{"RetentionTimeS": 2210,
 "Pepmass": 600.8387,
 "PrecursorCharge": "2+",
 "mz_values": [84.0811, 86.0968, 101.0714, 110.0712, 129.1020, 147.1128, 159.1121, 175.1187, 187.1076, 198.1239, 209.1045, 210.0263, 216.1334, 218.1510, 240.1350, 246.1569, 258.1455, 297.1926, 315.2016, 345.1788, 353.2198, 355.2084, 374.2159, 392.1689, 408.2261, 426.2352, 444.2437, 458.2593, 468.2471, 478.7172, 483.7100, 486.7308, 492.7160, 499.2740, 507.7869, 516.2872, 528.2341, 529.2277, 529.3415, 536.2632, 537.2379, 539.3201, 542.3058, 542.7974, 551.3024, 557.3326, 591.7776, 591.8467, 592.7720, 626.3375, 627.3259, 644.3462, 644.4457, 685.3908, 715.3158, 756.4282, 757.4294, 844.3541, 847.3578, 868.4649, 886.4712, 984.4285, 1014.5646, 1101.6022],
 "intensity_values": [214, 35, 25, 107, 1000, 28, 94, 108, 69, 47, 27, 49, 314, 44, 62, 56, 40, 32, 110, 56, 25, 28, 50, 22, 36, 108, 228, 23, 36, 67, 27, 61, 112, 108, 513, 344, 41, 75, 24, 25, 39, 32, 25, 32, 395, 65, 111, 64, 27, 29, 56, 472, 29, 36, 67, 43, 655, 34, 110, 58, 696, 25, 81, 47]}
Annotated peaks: 175.1187 [y1 +R]; 516.2872 [y4 +INN]; 644.3462 [y5 +Q]; 757.4294 [y6 +L]; 258.1455 [b3 +SLG]; 345.1788 [b4 +S]; 444.2437 [b5 +V]; 557.3326 [b6 +L]; 685.3908 [b7 +Q]; 627.3259 [y5-NH3]; 240.1350 [b3-H2O]; 426.2352 [b5-H2O]; 539.3201 [b6-H2O]; 86.0968 [L/I immonium]; 101.0714 [Q immonium]
Rank 1: SLGSVLQINNR
Chance of being right: 75%
Other contenders: other 25%

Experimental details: Organisms in this study: Homo sapiens and Mus musculus. Cleavage enzyme: trypsin. Instrument: Q Exactive.